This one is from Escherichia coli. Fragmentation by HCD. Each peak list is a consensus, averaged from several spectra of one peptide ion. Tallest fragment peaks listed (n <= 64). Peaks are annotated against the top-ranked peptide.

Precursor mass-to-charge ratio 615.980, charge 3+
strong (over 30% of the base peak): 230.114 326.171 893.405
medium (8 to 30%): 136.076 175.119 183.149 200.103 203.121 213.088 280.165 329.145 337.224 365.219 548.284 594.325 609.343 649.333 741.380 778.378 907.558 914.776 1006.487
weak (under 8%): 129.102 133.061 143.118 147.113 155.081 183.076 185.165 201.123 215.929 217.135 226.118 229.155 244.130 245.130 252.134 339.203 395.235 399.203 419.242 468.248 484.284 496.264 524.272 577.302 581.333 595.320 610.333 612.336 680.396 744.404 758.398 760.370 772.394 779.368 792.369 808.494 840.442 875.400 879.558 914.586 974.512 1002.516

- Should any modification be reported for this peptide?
  Modifications to report: none.

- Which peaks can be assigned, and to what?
  893.405 = y7, 649.333 = y5, 778.378 = y6, 1006.487 = y8, 200.103 = b2, 741.380 = b7, 594.325 = b6-H2O, 175.119 = y1, 548.284 = y4, 329.145 = b3, 419.242 = y3, 183.076 = b2-NH3, 612.336 = b6, 760.370 = y6-H2O, 840.442 = b8, 875.400 = y7-H2O, 595.320 = b6-H2O+i

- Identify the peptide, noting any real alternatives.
  AQELGIEVIDETEMLR [0.99]

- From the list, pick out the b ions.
  b2, b3, b6, b7 and b8.

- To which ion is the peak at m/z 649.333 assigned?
  The ion y5 accounts for m/z 649.333: the last 5 residues (TEMLR), charge 1+.

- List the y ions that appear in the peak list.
  y1, y3, y4, y5, y6, y7 and y8.